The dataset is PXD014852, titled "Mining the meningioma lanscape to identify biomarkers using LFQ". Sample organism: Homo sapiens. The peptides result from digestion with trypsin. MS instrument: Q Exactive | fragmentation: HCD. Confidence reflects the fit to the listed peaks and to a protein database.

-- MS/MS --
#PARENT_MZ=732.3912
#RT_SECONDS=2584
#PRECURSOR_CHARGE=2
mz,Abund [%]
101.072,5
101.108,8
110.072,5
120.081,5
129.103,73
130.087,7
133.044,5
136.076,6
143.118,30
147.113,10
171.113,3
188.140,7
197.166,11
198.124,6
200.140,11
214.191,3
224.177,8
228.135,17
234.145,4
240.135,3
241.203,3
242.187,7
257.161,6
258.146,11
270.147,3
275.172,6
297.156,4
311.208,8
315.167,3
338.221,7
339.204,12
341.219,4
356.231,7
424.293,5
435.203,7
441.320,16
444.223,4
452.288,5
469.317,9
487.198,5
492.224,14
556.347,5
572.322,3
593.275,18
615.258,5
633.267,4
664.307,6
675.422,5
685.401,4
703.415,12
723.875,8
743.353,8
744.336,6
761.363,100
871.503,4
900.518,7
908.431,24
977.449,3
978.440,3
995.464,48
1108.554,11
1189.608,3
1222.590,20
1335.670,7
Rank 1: KLNISFPATGC[Carbamidomethyl]QK
Estimated probability: 0.99
PTMs: carbamidomethylation on C11 | Molecular formula: C64H106N18O19S | Calculated mass: 1462.7602 Da | Precursor mass error: +5.2 ppm | Share of listed intensity explained: 84% | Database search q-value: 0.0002 | Species: Homo sapiens | Order not fixed by the main ion series: none
Ion assignments: 101.072 -> immonium Q | 101.108 -> a1 | 120.081 -> immonium F | 129.103 -> y1-18 | 130.087 -> y1-17 | 133.044 -> immonium C(cam) | 147.113 -> y1 | 200.140 -> int. LN-28 | 214.191 -> a2 | 224.177 -> b2-18 | 228.135 -> int. LN | 242.187 -> b2 | 257.161 -> y2-18 | 258.146 -> y2-17 | 270.147 -> int. PAT | 275.172 -> y2 | 297.156 -> int. NIS-18 | 315.167 -> int. NIS | 338.221 -> b3-18 | 339.204 -> b3-17 | 341.219 -> int. LNI | 356.231 -> b3 | 435.203 -> y3 | 441.320 -> a4 | 452.288 -> b4-17 | 469.317 -> b4 | 487.198 -> int. PATGC[Carbamidomethyl] | 492.224 -> y4 | 556.347 -> b5 | 593.275 -> y5 | 615.258 -> int. PATGC[Carbamidomethyl]Q | 664.307 -> y6 | 675.422 -> a6 | 685.401 -> b6-18 | 703.415 -> b6 | 723.875 -> precursor-17^2+ | 743.353 -> y7-18 | 744.336 -> y7-17 | 761.363 -> y7 | 871.503 -> b8 | 908.431 -> y8 | 977.449 -> y9-18 | 978.440 -> y9-17 | 995.464 -> y9 | 1108.554 -> y10 | 1189.608 -> b11 | 1222.590 -> y11 | 1335.670 -> y12